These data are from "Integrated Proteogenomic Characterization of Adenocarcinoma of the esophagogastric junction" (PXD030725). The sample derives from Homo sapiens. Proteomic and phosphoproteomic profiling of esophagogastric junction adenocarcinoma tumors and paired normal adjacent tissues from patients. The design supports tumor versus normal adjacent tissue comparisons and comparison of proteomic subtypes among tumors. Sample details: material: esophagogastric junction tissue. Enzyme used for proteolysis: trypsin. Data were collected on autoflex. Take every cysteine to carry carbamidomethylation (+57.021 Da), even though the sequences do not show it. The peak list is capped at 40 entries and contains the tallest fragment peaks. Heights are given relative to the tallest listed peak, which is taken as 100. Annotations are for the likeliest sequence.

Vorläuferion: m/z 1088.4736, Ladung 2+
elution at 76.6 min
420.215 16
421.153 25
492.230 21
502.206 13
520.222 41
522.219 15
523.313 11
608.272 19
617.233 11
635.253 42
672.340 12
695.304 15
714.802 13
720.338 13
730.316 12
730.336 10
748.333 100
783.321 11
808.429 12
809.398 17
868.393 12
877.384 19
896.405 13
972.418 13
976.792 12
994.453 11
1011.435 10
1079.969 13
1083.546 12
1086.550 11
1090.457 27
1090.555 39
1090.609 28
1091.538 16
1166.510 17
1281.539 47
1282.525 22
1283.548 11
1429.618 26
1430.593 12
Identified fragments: 420.215 y4; 608.272 y6; 695.304 y7; 994.453 y10; 1166.510 y12; 1281.539 y13; 714.802 y14++; 972.418 y19++; 421.153 b4; 520.222 b5; 635.253 b6; 748.333 b7; 502.206 b5-H2O; 617.233 b6-H2O; 730.336 b7-H2O; 877.384 b8-H2O; 492.230 a5; 720.338 a7; 1079.969 prec-NH3++
Ranking:
* TMGMVDIFN[Deamidated]GDADLSGMTGSR (confidence 0.98)
Modified residues: deamidation on N9; Chemical formula: C88H142N24O34S3; Calculated monoisotopic mass: 2174.9282 Da; Mass error: +2.0 ppm; Cleavages seen: 11 of 20; Species: Homo sapiens